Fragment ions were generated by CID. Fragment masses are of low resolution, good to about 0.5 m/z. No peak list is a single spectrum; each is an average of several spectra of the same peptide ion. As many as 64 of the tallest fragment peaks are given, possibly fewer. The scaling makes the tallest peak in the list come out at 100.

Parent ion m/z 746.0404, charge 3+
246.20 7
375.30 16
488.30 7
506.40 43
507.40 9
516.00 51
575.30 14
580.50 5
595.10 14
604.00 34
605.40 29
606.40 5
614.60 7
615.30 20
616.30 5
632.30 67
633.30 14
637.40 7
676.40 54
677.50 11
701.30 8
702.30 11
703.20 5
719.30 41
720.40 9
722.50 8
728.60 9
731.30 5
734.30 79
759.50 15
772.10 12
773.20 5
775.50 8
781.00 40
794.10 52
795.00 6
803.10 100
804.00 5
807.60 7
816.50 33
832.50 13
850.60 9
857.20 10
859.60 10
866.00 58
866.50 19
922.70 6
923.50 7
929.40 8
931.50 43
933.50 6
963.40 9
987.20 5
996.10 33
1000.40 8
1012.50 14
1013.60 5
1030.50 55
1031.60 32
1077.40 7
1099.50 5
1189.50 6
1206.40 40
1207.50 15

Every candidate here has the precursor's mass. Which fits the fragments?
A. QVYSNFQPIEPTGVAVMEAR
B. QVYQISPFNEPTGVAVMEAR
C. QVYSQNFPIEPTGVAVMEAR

The answer is B, QVYQISPFNEPTGVAVMEAR. Matching b and y ions: 14 for A, 22 for B and 16 for C.

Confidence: 0.99
Peak labels:
mz,ion
803.10,y15 2+
632.30,b5
866.00,b16 2+
1030.50,y10
676.40,y6
516.00,y10 2+
931.50,b17 2+
506.40,y4
719.30,b6
781.00,b14 2+
604.00,b10 2+
816.50,b7 or b15 2+
996.10,b18 2+
605.40,y5
615.30,b5-NH3
375.30,y3
759.50,y14 2+
633.30,b5 M+1
1012.50,y10-H2O
595.10,b10-H2O 2+
832.50,y8
772.10,b14-H2O 2+
677.50,y6 M+1
857.20,b16-H2O 2+
859.60,y16 2+
507.40,y4 M+1
720.40,b6 M+1
963.40,b8
850.60,y16-H2O 2+
775.50,y7
722.50,b13-H2O 2+
637.40,y12 2+
246.20,y2
807.60,b15-H2O 2+
1077.40,b9
488.30,y4-H2O
923.50,y17 2+
933.50,y9
922.70,b17-H2O 2+
606.40,y5 M+1
580.50,y11 2+
987.20,b18-H2O 2+
616.30,b5-NH3 M+1